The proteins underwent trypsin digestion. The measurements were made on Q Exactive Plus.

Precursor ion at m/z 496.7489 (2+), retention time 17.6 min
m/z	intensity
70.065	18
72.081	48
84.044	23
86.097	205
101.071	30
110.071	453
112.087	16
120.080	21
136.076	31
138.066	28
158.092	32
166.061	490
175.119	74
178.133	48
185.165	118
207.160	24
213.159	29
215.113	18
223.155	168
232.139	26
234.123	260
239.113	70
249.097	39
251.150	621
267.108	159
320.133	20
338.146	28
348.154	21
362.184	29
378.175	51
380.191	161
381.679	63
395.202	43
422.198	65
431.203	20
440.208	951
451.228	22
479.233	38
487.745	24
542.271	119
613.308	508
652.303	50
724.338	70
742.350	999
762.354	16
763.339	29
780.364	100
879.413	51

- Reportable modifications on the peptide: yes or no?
  Modifications to report: none.

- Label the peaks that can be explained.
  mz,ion
84.044,E-H2O immonium
86.097,L/I immonium
110.071,H immonium
112.087,R-NH3 immonium
120.080,F immonium
136.076,Y immonium
158.092,y1-NH3
175.119,y1
215.113,y2-NH3
223.155,a2
232.139,y2
239.113,internal HE-CO
249.097,internal HE-H2O
251.150,b2
267.108,internal HE
320.133,internal HEA-H2O
338.146,internal HEA
348.154,internal EAF
362.184,b3-H2O
378.175,y3-NH3
380.191,b3
395.202,y3
431.203,y7-H2O 2+
440.208,y7 2+
451.228,b4
487.745,parent-H2O 2+
542.271,y4
613.308,y5
724.338,y6-H2O
742.350,y6
879.413,y7

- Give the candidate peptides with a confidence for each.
  IHEAFYGR
Reliability: 0.99

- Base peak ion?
  What appears at m/z 742.350 is y6, namely the last 6 residues (EAFYGR), charge 1+.

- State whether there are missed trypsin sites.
  No, none.

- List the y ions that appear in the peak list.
  y1, y2, y3, y4, y5, y6 and y7.

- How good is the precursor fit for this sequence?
  With a calculated m/z of 496.7511, the error comes to -4.3 ppm.